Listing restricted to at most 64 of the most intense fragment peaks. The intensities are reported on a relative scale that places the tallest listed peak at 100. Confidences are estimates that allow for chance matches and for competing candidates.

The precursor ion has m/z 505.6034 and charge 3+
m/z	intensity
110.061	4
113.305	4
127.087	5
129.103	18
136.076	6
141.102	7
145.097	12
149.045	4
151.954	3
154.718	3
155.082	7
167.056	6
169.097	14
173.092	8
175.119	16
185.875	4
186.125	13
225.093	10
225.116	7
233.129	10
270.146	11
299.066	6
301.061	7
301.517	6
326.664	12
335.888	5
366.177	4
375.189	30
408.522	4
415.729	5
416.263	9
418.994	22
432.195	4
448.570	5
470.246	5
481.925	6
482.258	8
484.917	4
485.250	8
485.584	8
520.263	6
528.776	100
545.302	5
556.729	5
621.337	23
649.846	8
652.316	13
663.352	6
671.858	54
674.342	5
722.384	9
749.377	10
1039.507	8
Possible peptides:
1. ATTK(cam)PEREEQLR: 0.90
Formula: C62H107N21O23; Precursor mass error: +2.3 ppm; Intensity explained: 51%; Backbone bonds with an ion: 9 of 11; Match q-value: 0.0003; Order taken from the database: P5-E6, Q10-L11
Fragment assignments:
| m/z | ion |
|---|---|
| 175.119 | y1 |
| 416.263 | y3 |
| 545.302 | y4 |
| 674.342 | y5 |
| 415.729 | y6++ |
| 528.776 | y8++ |
| 621.337 | y9++ |
| 671.858 | y10++ |
| 722.384 | y11++ |
| 481.925 | y11+++ |
| 173.092 | b2 |
| 1039.507 | y8-NH3 |
| 520.263 | y8-NH3++ |
| 663.352 | y10-NH3++ |
| 155.082 | b2-H2O |
| 270.146 | b5-NH3++ |
| 145.097 | a2 |
| 482.258 | y11+++ isotope |

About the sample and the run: Species of origin: Streptomyces peucetius subsp. caesius. Protease used: trypsin. Fragment spectra were generated by HCD and measured on Q Exactive HF.